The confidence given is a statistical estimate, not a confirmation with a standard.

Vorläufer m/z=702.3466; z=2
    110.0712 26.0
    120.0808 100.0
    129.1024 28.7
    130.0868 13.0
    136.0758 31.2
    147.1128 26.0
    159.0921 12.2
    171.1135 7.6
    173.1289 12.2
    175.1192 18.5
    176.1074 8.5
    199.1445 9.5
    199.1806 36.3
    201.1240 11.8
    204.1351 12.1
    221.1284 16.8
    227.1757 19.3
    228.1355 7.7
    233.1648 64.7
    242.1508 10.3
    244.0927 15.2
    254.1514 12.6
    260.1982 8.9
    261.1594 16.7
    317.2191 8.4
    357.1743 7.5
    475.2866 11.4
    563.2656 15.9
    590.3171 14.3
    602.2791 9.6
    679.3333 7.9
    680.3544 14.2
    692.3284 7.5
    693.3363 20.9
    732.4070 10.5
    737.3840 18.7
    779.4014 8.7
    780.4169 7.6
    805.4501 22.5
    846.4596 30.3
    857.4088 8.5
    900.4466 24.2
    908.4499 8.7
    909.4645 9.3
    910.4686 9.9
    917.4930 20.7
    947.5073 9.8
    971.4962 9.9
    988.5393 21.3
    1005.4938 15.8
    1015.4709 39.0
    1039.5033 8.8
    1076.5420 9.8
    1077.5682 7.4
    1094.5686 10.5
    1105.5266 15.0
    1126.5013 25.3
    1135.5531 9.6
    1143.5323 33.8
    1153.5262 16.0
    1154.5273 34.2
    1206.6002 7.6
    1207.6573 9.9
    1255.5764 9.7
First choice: no confident match
Measured neutral mass: 1402.679 Da

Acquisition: The specimen is from Scophthalmus maximus. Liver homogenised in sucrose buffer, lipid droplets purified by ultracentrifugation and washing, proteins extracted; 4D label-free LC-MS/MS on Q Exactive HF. Sample details: material: liver lipid droplets; time: 48 hours post-injection; treatment: PBS injection (control). The proteins had been digested by trypsin. Data were collected with HCD fragmentation on Q Exactive HF.